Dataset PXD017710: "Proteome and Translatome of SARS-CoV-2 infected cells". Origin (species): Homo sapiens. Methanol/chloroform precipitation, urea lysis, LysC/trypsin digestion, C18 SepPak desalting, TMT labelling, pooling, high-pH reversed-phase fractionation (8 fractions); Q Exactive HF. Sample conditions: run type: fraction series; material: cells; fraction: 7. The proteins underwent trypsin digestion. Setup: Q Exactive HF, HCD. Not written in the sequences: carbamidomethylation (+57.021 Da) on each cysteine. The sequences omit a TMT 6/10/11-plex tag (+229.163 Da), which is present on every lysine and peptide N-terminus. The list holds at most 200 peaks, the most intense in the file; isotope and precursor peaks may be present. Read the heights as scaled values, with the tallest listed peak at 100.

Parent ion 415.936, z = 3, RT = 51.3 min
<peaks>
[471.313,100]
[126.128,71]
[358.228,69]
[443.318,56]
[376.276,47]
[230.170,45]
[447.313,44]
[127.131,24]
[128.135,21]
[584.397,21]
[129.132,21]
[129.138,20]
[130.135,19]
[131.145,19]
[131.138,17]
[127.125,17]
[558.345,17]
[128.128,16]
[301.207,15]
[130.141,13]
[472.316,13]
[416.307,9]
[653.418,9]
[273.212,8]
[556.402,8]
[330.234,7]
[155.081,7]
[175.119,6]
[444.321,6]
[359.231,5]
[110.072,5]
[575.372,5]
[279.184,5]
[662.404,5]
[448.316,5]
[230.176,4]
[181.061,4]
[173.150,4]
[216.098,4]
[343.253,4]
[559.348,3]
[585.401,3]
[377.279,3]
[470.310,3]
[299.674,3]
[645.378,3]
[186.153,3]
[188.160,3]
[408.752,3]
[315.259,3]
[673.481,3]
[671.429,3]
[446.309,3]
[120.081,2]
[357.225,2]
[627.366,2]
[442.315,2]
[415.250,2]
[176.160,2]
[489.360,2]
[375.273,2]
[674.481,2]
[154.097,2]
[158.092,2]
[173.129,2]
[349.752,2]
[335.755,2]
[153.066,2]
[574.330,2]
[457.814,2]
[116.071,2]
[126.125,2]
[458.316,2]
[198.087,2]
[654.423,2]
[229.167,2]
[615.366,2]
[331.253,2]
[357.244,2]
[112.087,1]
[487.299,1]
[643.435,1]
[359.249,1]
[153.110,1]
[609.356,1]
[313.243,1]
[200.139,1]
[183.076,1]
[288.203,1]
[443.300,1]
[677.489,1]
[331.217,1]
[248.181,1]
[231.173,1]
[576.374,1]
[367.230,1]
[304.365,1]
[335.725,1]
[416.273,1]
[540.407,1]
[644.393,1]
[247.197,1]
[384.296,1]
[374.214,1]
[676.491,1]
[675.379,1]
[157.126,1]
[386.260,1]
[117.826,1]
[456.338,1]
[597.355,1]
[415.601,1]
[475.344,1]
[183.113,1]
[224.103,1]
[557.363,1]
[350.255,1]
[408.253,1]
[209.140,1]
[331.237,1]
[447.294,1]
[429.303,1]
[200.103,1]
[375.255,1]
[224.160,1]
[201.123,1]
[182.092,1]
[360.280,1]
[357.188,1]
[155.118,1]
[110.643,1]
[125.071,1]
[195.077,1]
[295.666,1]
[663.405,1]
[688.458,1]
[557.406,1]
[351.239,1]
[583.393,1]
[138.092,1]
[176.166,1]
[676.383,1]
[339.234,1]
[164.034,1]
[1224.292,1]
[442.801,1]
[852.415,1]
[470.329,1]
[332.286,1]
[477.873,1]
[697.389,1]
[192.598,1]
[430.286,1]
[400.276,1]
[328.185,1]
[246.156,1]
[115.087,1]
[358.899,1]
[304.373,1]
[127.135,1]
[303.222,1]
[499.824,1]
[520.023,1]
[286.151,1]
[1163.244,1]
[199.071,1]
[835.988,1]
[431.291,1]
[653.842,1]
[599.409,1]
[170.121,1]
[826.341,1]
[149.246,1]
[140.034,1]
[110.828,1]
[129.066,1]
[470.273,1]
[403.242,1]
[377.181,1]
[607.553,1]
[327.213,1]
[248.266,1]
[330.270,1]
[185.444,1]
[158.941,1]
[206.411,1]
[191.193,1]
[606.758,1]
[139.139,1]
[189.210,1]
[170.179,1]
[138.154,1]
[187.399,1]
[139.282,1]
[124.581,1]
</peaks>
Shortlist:
#1 AGLLSQAK, secure, 99%
Mods: only the fixed ones | Formula: C50[13C]8H102N12[15N]2O15 | Theoretical neutral mass: 1244.7858 Da | Explained intensity: 80% | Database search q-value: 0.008 | Taxon: Homo sapiens | Order not shown by the fragments: none
Fragment assignments: 126.125 -> tag reporter, 126.128 -> tag reporter, 127.125 -> tag reporter, 127.131 -> tag reporter, 127.135 -> tag reporter, 128.128 -> tag reporter, 128.135 -> tag reporter, 129.132 -> tag reporter, 129.138 -> tag reporter, 130.135 -> tag reporter, 130.141 -> tag reporter, 131.138 -> tag reporter, 131.145 -> tag reporter, 173.129 -> int(LS-CO), 183.113 -> int(LS-H2O), 198.087 -> int(SQ-H2O), 200.103 -> int(QA), 201.123 -> int(LS), 216.098 -> int(SQ), 224.160 -> y2++, 230.170 -> intact tag, 231.173 -> intact tag 13C, 273.212 -> a1, 301.207 -> b1, 330.234 -> a2, 331.237 -> a2 13C, 358.228 -> b2, 359.231 -> b2 13C, 359.249 -> y1-NH3, 376.276 -> y1, 377.279 -> y1 13C, 429.303 -> y2-H2O, 430.286 -> y2-NH3, 443.318 -> a3, 444.321 -> a3 13C, 447.313 -> y2, 448.316 -> y2 13C, 471.313 -> b3, 472.316 -> b3 13C, 556.402 -> a4, 557.363 -> y3-H2O, 557.406 -> a4 13C, 558.345 -> y3-NH3, 559.348 -> y3-NH3 13C, 575.372 -> y3, 576.374 -> y3 13C, 584.397 -> b4, 585.401 -> b4 13C, 643.435 -> a5, 644.393 -> y4-H2O, 645.378 -> y4-NH3, 653.418 -> b5-H2O, 654.423 -> b5-H2O 13C, 662.404 -> y4, 663.405 -> y4 13C, 671.429 -> b5